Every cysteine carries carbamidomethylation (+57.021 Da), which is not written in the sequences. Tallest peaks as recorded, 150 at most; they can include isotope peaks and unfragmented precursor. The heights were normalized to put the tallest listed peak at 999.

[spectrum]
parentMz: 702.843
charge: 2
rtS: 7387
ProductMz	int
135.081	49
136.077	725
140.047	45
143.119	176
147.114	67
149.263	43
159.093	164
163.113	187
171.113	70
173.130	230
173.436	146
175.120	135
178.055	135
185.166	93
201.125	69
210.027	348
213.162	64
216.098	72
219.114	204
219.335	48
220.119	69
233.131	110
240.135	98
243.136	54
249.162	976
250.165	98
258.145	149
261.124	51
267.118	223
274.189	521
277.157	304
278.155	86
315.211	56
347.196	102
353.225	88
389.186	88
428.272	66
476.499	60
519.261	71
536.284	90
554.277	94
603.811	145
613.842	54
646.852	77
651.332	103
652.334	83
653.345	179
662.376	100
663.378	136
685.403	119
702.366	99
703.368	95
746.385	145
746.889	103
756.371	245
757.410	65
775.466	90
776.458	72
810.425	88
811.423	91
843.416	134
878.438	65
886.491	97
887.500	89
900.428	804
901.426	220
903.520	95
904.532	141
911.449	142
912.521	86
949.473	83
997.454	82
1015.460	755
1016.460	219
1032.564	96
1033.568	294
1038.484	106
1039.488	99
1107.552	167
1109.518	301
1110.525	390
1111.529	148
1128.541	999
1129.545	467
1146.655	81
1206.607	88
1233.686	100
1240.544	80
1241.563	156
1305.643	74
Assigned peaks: 175.120 -> y1, 274.189 -> y2, 536.284 -> y4, 756.371 -> y6, 900.428 -> y8, 1015.460 -> y9, 1128.541 -> y10, 277.157 -> b2, 519.261 -> y4-17, 997.454 -> y9-18, 1110.525 -> y10-18, 249.162 -> a2, 136.077 -> Y immonium, 250.165 -> a2 13C, 901.426 -> y8 13C, 1016.460 -> y9 13C, 1111.529 -> y10-18 13C, 1129.545 -> y10 13C
Sequence: YILDGSGYFDVR
Certainty: 99%
Modified residues: none | Chemical formula: C65H93N15O20 | Calculated monoisotopic mass: 1403.6721 Da | Intensity explained: 47% | Cleavages seen: 7 of 11 | From protein: Acireductone dioxygenase (ADI1, Q9BV57) | Taxon: Homo sapiens

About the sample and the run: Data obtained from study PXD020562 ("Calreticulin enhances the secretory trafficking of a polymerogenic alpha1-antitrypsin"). Sample: Homo sapiens. Sample details: strain: Huh7.5; material: hepatoma cells; treatment: transfected with eYFP-ATZ; extract: GFP-Trap pull-down of eYFP-ATZ. Enzymatic digestion was performed using trypsin. The fragments were produced by HCD.